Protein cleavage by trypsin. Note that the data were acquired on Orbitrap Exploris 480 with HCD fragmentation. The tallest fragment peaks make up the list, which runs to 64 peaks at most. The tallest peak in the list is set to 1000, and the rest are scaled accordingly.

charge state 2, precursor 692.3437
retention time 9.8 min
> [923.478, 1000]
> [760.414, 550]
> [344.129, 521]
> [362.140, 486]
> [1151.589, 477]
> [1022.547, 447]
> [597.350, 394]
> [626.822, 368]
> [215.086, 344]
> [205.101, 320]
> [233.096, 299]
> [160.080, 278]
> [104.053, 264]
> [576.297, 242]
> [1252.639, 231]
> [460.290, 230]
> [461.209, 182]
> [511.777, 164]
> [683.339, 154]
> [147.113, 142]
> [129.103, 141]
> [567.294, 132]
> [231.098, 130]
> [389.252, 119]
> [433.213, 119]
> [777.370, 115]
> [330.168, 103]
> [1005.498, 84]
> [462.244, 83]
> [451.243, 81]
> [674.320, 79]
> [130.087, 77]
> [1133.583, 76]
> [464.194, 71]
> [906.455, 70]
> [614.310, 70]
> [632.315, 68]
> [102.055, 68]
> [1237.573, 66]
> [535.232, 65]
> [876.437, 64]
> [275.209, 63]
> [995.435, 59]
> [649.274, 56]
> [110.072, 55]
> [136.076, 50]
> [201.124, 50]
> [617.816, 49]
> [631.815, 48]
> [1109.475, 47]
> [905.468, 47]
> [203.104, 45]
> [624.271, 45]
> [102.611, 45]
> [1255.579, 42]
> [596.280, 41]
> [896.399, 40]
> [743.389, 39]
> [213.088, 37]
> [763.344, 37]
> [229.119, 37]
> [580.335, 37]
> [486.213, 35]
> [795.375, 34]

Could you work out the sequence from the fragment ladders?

For the precursor at m/z 692.3437 in charge state 2+, the neutral mass is 1382.673 Da.

From a start of water plus a proton (19.018), the y ions read from the C-terminal end:
y1 147.113: +128.095 = K
y2 275.209: +128.096 = K
y3 389.252: +114.043 = N
y4 460.290: +71.038 = A
y5 597.350: +137.060 = H
y6 760.414: +163.064 = Y
y7 923.478: +163.064 = Y
y8 1022.547: +99.069 = V
y9 1151.589: +129.042 = E
y10 1252.639: +101.050 = T
What remains between the final y ion and the whole peptide (MH+)? 131.04 = M

In the b series, reading runs from the N-terminus and begins at a proton (1.007):
b2 233.096: +232.089 = possibly M + T
b3 362.140: +129.044 = E
b4 461.209: +99.069 = V
b5 624.271: +163.062 = Y
b 995.435: +371.164 = a gap of unknown composition
b 1109.475: +114.040 = N
b 1237.573: +128.098 = K
Remaining mass between the last b ion and MH+ - H2O: 128.10 = K

Match: MTEVYYHANKK, calculated mass 1382.665 Da.

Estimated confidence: very high
Fragment annotation: 102.055 [Imm-E] | 104.053 [Imm-M] | 110.072 [Imm-H] | 129.103 [y1-H2O] | 130.087 [y1-NH3] | 136.076 [Imm-Y] | 147.113 [y1] | 201.124 [internal EV-CO] | 203.104 [internal TE-CO] | 205.101 [a2] | 213.088 [internal TE-H2O] | 215.086 [b2-H2O] | 229.119 [internal EV] | 231.098 [internal TE] | 233.096 [b2] | 275.209 [y2] | 330.168 [internal TEV] | 344.129 [b3-H2O] | 362.140 [b3] | 389.252 [y3] | 433.213 [a4] | 451.243 [internal HANK] | 460.290 [y4] | 461.209 [b4] | 462.244 [y7++] | 464.194 [internal YYH] | 486.213 [internal YHAN] | 511.777 [y8++] | 535.232 [internal YYHA] | 567.294 [y9-H2O++] | 576.297 [y9++] | 596.280 [a5] | 597.350 [y5] | 617.816 [y10-H2O++] | 624.271 [b5] | 626.822 [y10++] | 683.339 [parent-H2O++] | 743.389 [y6-NH3] | 760.414 [y6] | 906.455 [y7-NH3] | 923.478 [y7] | 995.435 [b8] | 1022.547 [y8] | 1109.475 [b9] | 1133.583 [y9-H2O] | 1151.589 [y9] | 1237.573 [b10] | 1252.639 [y10]